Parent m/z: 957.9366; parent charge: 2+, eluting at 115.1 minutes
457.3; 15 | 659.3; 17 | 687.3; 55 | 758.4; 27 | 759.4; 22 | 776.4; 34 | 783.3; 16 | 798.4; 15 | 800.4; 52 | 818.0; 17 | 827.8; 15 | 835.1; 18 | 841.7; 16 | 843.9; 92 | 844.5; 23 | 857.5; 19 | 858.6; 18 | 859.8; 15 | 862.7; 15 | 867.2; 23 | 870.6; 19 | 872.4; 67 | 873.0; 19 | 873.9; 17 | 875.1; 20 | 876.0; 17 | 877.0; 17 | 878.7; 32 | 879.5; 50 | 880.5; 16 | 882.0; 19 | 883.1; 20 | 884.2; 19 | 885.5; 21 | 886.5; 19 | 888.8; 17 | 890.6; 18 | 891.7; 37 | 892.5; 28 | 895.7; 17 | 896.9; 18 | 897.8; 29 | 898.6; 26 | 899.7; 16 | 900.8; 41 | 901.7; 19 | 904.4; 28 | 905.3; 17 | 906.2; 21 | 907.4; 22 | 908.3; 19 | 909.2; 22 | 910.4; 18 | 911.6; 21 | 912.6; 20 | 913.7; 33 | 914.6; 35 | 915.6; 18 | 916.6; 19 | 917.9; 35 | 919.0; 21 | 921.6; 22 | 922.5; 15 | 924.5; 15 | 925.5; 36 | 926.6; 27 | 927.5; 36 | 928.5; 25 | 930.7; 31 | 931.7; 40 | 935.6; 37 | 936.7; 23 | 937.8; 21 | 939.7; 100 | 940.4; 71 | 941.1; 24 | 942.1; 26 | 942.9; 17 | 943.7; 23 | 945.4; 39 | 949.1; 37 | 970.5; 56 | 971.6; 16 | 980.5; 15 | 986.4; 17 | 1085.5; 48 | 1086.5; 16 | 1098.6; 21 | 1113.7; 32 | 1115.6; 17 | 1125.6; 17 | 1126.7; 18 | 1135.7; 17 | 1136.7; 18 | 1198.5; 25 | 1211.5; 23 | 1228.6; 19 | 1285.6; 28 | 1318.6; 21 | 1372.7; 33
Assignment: NGGPGC(cam)SSLDGLLTEHGPF (near certain)
Modified residues: carbamidomethylation on C6
Molecular formula: C81H123N23O29S
Calculated monoisotopic mass: 1913.8578 Da
Bonds covered: 12 of 18
Species: Homo sapiens
Precursor neutral mass: 1913.859 Da
Identified fragments: 457.3 = y4, 687.3 = y6, 800.4 = y7, 843.9 = y16 2+, 872.4 = y17 2+, 900.8 = y18 2+, 913.7 = y8, 945.4 = b10, 949.1 = p-H2O 2+, 970.5 = y9, 971.6 = y9 M+1, 1085.5 = y10, 1086.5 = y10 M+1, 1115.6 = b12, 1198.5 = y11, 1211.5 = b13-NH3, 1228.6 = b13, 1285.6 = y12, 1372.7 = y13

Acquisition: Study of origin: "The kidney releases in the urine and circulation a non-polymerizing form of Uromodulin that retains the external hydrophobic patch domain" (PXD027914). In terms of species, the sample is from Homo sapiens. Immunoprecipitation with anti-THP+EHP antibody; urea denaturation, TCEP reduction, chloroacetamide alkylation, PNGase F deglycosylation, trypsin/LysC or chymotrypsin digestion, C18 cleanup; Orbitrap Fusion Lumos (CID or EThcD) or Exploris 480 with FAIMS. Conditions of this sample: method: Orbitrap Fusion Lumos, chymotrypsin digest, CID. enzyme=chymotrypsin. Dissociation method: CID. Low-resolution MS/MS; allow 0.5 m/z on fragment masses.